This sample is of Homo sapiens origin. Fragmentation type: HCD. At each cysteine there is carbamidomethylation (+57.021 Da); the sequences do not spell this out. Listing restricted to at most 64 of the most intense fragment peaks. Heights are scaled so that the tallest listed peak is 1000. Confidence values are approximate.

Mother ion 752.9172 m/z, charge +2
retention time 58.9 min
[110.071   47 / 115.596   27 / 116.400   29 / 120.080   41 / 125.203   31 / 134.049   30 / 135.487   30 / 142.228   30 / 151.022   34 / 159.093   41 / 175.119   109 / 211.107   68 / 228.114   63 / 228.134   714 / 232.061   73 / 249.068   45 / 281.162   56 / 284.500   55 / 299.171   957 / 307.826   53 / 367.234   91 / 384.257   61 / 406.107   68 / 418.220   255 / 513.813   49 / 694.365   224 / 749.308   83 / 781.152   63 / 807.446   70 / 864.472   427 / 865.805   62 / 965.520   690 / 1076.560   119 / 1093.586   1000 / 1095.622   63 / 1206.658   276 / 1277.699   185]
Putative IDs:
1. LNAIQTGLYIGWR (very strong, 99%)
Elemental formula: C70H109N19O18
Monoisotopic mass: 1503.8198 Da
Error: +0.0 ppm
Share of listed intensity explained: 82%
Bond coverage: 9 of 12
Protein: Protein FAM221B (FAM221B, A6H8Z2)
Location: 242-254
Species: Homo sapiens
Precursor neutral mass: 1503.820 Da
Peaks accounted for: 159.093 is immonium W; 175.119 is y1; 211.107 is b2-NH3; 228.134 is b2; 281.162 is b3-H2O; 299.171 is b3; 418.220 is y3; 694.365 is y5; 807.446 is y6; 864.472 is y7; 965.520 is y8; 1076.560 is y9-NH3; 1093.586 is y9; 1206.658 is y10; 1277.699 is y11